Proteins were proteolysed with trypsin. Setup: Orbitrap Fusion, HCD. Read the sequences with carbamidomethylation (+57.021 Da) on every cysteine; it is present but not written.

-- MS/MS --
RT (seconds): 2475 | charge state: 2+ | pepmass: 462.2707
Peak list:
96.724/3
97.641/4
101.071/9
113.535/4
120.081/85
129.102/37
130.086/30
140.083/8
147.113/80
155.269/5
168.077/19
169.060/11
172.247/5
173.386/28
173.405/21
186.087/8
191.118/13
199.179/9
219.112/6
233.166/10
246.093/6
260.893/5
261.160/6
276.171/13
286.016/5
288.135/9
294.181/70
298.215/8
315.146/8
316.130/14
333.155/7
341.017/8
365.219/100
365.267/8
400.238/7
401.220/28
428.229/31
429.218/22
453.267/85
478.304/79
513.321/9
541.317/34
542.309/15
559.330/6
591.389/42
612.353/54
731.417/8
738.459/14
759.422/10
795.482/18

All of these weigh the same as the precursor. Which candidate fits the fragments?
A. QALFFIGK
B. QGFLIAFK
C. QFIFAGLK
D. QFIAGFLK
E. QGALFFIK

Which one? B, QGFLIAFK. How many b and y ions does each candidate match? 2 for A, 10 for B, 2 for C, 2 for D and 4 for E.

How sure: 0.99
Fragment matches: 147.11 y1 | 294.18 y2 | 365.22 y3 | 478.30 y4 | 591.39 y5 | 738.46 y6 | 795.48 y7 | 186.09 b2 | 333.16 b3 | 559.33 b5 | 129.10 y1-H2O | 130.09 y1-NH3 | 276.17 y2-H2O | 168.08 b2-H2O | 169.06 b2-NH3 | 315.15 b3-H2O | 316.13 b3-NH3 | 428.23 b4-H2O | 429.22 b4-NH3 | 541.32 b5-H2O | 612.35 b6-H2O | 759.42 b7-H2O | 101.07 a1 | 453.27 precursor-H2O²⁺ | 191.12 int(AF-CO) | 219.11 int(AF) | 233.17 int(FL-CO) | 261.16 int(FL) | 298.22 int(LIA) | 120.08 imm(F)